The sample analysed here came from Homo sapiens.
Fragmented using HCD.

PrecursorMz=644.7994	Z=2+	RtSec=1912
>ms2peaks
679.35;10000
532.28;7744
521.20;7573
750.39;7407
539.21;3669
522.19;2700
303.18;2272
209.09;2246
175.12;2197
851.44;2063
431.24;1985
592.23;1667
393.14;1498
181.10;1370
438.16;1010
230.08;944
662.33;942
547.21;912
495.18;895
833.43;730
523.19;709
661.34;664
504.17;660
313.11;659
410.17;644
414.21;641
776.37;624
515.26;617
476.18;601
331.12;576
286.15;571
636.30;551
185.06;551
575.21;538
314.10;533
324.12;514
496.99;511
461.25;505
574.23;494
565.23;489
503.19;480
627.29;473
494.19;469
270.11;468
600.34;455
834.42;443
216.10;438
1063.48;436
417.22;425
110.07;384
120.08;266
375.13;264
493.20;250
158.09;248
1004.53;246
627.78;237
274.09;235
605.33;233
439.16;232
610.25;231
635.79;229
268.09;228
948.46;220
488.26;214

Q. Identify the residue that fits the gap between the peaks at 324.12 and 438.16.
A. The spacing comes out at 114.04. That corresponds to asparagine (N), residue mass 114.04.

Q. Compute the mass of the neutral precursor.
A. From (m/z − 1.00728) × 2 we get 1287.584 Da.

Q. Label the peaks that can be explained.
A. 175.12 -> y1+ | 303.18 -> y2+ | 431.24 -> y3+ | 532.28 -> y4+ | 679.35 -> y5+ | 750.39 -> y6+ | 851.44 -> y7+ | 209.09 -> b2+ | 324.12 -> b3+ | 438.16 -> b4+ | 539.21 -> b5+ | 610.25 -> b6+ | 158.09 -> y1-NH3+ | 286.15 -> y2-NH3+ | 414.21 -> y3-NH3+ | 515.26 -> y4-NH3+ | 661.34 -> y5-H2O+ | 662.33 -> y5-NH3+ | 833.43 -> y7-H2O+ | 417.22 -> y7-H2O++ | 948.46 -> y8-NH3+ | 1063.48 -> y9-NH3+ | 521.20 -> b5-H2O+ | 592.23 -> b6-H2O+ | 181.10 -> a2+ | 410.17 -> a4+ | 635.79 -> parent-H2O++ | 216.10 -> internal NT | 230.08 -> internal DN | 313.11 -> internal DNT-H2O | 331.12 -> internal DNT | 120.08 -> imm F

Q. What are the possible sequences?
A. [-17.0265]-QPDNTAFTQQR
Reliability: very strong

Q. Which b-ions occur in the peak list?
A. b2, b3, b4, b5 and b6.

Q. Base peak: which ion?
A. m/z 679.35: y5+, the last 5 residues (FTQQR), charge 1+.